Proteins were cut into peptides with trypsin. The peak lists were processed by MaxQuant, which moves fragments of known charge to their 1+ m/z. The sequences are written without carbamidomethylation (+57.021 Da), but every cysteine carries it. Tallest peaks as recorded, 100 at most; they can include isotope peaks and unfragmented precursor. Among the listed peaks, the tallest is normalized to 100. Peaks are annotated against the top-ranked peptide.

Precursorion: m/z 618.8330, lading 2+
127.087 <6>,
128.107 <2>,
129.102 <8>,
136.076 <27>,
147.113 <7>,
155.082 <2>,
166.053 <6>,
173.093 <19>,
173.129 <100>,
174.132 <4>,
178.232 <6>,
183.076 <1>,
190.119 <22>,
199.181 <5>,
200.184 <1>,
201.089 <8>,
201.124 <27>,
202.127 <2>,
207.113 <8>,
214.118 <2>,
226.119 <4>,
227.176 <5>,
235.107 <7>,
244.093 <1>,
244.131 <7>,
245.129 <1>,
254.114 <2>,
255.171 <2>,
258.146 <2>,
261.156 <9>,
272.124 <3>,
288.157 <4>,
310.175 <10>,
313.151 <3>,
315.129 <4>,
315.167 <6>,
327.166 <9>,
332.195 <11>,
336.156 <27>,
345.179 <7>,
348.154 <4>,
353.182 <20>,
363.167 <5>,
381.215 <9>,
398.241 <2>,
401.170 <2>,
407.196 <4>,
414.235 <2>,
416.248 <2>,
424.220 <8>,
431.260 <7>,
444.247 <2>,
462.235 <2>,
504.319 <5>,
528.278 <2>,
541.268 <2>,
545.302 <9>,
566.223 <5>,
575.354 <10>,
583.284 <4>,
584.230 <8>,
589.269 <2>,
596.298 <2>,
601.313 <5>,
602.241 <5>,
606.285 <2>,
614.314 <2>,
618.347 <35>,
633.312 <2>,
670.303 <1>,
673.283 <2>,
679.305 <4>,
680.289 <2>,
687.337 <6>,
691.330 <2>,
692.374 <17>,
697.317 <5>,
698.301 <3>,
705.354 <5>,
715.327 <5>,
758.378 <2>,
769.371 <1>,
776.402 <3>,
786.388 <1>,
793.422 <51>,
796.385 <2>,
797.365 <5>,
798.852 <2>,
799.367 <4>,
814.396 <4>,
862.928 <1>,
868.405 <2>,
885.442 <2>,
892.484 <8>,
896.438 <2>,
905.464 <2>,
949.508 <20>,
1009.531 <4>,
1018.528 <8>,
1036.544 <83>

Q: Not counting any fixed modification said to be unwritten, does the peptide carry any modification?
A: Modifications to report: none.

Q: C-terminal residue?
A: Residue: lysine (K).

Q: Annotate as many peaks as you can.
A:
147.113 → y1 +K
261.156 → y2 +N
332.195 → y3 +A
431.260 → y4 +V
793.422 → y7 +TFN
892.484 → y8 +V
949.508 → y9 +G
1036.544 → y10 +S
201.124 → b2 +SI
288.157 → b3 +S
345.179 → b4 +G
444.247 → b5 +V
545.302 → b6 +T
692.374 → b7 +F
905.464 → b9 +NV
129.102 → y1-H2O
244.131 → y2-NH3
315.167 → y3-NH3
414.235 → y4-NH3
528.278 → y5-NH3
776.402 → y7-NH3
1018.528 → y10-H2O
327.166 → b4-H2O
173.129 → a2
214.118 → internal-NV
258.146 → internal-ISG
363.167 → internal-TFN
462.235 → internal-VTFN
174.132 → a2+i
202.127 → b2+i

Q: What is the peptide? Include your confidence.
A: SISGVTFNVANK (0.99)

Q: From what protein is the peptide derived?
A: Antichymotrypsin-2-like isoform X1 (LOC113492637, A0A7E5VCJ0, Trichoplusia ni), residues 119 to 130.